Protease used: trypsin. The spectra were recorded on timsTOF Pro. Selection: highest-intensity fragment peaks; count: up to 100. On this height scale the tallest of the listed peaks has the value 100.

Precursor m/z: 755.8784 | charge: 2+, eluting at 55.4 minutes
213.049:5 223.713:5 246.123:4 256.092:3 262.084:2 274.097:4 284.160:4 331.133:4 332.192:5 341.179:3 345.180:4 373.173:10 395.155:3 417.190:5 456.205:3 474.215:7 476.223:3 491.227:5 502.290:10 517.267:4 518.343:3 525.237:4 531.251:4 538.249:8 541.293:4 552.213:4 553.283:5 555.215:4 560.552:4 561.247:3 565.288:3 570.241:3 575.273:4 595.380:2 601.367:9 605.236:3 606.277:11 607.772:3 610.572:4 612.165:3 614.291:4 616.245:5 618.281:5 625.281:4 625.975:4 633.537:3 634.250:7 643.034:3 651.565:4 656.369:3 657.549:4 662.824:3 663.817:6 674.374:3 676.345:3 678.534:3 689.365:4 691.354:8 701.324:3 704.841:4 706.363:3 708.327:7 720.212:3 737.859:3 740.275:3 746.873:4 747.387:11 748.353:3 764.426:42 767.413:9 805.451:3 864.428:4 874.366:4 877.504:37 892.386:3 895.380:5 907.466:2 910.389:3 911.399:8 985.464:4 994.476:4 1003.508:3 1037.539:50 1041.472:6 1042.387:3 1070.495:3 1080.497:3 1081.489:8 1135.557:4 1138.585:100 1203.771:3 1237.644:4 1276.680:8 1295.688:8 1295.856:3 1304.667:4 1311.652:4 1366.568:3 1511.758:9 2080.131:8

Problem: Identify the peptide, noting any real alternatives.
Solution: DTGVTC[+57.0215]IYVAVGQK - almost certain

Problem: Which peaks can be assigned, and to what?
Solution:
1138.585	y10
1037.539	y9
764.426	y7
877.504	y8
747.387	y7-NH3
502.290	y5
373.173	b4
601.367	y6
1276.680	y12-H2O
474.215	b5
634.250	b6
616.245	b6-H2O
332.192	y3
689.365	y13-H2O 2+
274.097	b3
746.873	prec-H2O 2+
1237.644	y11
256.092	b3-H2O
456.205	b5-H2O
1080.497	b10
910.389	b8
892.386	b8-H2O
262.084	internal TC[+57.0215]

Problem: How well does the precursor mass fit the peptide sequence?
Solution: Since the calculated m/z is 755.8821, the error works out to -4.9 ppm.

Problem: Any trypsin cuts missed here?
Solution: There are none.